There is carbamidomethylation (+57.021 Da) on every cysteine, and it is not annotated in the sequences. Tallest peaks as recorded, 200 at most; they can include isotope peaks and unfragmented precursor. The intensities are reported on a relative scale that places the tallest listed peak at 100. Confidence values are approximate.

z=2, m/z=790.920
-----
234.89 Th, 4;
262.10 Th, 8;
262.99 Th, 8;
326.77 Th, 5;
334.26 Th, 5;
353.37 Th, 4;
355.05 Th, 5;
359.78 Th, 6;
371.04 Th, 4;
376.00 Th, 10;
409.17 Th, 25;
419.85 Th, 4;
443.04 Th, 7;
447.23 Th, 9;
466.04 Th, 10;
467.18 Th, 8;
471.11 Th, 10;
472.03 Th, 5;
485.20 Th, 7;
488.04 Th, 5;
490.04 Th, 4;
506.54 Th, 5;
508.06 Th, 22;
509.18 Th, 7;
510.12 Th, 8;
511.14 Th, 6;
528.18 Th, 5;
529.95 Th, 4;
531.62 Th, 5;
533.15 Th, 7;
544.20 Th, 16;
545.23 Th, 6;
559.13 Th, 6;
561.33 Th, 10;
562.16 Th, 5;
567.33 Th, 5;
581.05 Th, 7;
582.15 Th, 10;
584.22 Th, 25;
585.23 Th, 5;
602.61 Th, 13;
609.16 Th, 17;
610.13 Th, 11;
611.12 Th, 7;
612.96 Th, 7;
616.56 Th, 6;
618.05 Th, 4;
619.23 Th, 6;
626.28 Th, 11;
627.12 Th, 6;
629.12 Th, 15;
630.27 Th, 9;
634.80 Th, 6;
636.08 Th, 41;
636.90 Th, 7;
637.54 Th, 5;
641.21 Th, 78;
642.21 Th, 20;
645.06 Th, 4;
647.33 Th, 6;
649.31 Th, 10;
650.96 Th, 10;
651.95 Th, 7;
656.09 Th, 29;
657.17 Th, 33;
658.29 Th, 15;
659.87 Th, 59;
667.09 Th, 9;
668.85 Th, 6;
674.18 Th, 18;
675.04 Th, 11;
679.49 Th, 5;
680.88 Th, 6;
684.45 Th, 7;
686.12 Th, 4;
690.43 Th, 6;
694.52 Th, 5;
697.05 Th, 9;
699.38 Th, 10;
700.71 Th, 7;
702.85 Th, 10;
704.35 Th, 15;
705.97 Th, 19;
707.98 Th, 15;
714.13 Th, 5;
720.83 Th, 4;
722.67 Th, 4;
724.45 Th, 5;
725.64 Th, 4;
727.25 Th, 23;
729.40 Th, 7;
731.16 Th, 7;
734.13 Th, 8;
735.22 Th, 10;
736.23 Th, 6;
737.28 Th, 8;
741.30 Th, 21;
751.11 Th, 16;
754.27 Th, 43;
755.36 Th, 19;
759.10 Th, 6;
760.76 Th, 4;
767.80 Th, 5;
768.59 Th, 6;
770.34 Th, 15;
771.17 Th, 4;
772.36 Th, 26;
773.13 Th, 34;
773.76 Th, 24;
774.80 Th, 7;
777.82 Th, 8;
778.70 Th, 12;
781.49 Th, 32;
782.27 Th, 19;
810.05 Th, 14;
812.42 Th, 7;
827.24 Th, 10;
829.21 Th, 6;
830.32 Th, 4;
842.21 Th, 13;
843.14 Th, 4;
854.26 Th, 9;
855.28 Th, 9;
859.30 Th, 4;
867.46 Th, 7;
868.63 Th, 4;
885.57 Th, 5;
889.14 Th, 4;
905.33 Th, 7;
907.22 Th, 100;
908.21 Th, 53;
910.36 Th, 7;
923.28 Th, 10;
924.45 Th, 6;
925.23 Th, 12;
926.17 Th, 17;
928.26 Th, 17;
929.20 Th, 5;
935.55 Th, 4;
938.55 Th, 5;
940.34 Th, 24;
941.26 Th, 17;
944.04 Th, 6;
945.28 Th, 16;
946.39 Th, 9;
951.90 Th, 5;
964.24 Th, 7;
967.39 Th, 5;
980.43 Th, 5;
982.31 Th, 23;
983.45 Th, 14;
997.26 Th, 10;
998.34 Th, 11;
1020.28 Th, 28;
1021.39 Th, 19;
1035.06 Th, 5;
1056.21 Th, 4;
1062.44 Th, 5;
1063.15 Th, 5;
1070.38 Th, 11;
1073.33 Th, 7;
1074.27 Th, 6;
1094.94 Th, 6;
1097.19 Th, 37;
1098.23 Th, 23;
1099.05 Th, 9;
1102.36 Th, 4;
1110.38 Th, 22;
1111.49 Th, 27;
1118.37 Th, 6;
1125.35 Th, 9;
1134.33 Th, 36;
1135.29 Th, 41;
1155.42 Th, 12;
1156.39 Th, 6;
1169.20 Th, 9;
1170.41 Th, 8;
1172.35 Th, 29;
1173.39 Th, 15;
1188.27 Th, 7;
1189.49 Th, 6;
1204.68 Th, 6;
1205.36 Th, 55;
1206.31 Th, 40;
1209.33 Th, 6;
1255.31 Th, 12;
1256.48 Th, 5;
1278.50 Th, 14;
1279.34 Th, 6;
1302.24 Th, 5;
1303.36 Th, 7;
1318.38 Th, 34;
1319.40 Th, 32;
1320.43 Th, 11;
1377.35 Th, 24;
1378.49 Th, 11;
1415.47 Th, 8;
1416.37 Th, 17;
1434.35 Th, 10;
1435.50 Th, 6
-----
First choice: VYIANLDGVQVFDK (0.99)
Mods: none; Monoisotopic mass: 1579.8246 Da; Explained intensity: 32%; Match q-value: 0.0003; Protein: SMP-30/Gluconolactonase/LRE-like region domain-containing protein (KP509_20G049800, A0A8T2SF65)
Peak labels: y4 508.06, y5 636.08, y6 735.22, y8 907.22, y9 1020.28, y10 1134.33, y11 1205.36, y12 1318.38, y12++ 659.87, y13++ 741.30, b3 376.00, b6 674.18, b9 945.28, b10 1073.33, b11 1172.35, y4-H2O 490.04, y5-H2O 618.05, b6-H2O 656.09, b6-NH3 657.17, b8-NH3 829.21, b9-NH3 928.26, b11-NH3 1155.42, a2 234.89, a5 533.15, p-H2O++ 781.49, y4 M+1 509.18, y5 M+1 636.90, b6-NH3 M+1 658.29, y8 M+1 908.21, b9-NH3 M+1 929.20, b9 M+1 946.39, y9 M+1 1021.39, b10 M+1 1074.27, b11-NH3 M+1 1156.39, b11 M+1 1173.39, y11 M+1 1206.31

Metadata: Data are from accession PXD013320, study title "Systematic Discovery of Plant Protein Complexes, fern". The sample analysed here came from Ceratopteris richardii. The proteins had been digested by trypsin. Spectra were acquired on Orbitrap Fusion. Low-resolution MS/MS; allow 0.5 m/z on fragment masses.